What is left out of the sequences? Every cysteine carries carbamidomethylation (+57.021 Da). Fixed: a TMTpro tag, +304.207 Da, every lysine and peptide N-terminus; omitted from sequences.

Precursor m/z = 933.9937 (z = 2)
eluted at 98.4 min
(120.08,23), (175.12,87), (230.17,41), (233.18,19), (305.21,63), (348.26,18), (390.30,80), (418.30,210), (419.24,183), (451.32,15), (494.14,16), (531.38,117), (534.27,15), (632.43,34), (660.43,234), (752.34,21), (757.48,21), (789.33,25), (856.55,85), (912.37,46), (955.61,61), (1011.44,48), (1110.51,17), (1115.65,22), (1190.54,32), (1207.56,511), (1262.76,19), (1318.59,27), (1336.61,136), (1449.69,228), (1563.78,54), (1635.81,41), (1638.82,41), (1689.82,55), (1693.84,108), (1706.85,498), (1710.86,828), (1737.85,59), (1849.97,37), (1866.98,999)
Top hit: LLEPVVCMSDMLR
Assignment confidence: 99%
Other contenders: none found
Modifications: only the fixed ones; Precursor error: -0.5 ppm; Share of listed intensity explained: 64%; Cleavages seen: 10 of 12; Protein match: Vacuolar protein sorting-associated protein 4A (Vps4a, Q793F9); Protein positions: 397-409; Order not fixed by the main ion series: M8-S9, M11-L12
What each peak is: 175.12 is y1; 305.21 is tag ion; 390.30 is a1; 418.30 is b1; 419.24 is y3; 494.14 is int(CMSD); 531.38 is b2; 534.27 is y4; 632.43 is a3; 660.43 is b3; 752.34 is y6; 757.48 is b4; 856.55 is b5; 912.37 is y7; 955.61 is b6; 1011.44 is y8; 1110.51 is y9; 1115.65 is b7; 1190.54 is y10-NH3; 1207.56 is y10; 1318.59 is y11-H2O; 1336.61 is y11; 1449.69 is y12; 1866.98 is precursor

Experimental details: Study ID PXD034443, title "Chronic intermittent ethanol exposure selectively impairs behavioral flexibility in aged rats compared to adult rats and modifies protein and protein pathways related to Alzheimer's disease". organism=Rattus norvegicus. Sample details: material: hippocampus; time: young adult (8 weeks old at start); tmt mix: ethanol gavage and water gavage rats; fraction: 12. Protease for the digest: trypsin. The experiment used Q Exactive HF as its mass spectrometer.